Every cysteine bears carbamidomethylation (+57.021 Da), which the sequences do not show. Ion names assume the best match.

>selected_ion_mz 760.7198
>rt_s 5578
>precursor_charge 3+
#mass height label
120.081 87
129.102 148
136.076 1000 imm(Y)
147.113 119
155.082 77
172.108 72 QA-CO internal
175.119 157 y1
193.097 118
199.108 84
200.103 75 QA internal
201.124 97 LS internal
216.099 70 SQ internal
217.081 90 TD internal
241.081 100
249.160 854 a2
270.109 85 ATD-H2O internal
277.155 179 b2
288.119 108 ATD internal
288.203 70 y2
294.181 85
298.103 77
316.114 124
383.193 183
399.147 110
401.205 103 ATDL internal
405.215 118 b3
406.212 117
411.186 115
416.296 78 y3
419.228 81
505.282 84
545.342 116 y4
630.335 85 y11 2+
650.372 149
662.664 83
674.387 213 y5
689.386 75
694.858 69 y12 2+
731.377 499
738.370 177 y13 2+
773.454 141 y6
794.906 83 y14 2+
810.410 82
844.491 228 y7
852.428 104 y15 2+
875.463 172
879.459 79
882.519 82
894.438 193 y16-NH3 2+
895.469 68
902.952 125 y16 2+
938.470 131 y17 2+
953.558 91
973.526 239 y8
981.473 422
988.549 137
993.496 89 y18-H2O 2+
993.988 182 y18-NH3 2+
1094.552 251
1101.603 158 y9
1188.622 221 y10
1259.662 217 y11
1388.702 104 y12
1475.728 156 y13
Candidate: YIQATDLSEASQEAVEEKLR (99%)
Calculated mass: 2279.1281 Da | Bonds covered: 18 of 19 | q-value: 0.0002 | Neutral mass: 2279.138 Da | Stretches of unproven order: Y1-I2

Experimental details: The sample was prepared from Tenebrio molitor. Conditions of this sample: material: ovary; time: 1 days post-eclosion. The peptides result from digestion with trypsin. Fragmentation: HCD; instrument: Q Exactive HF.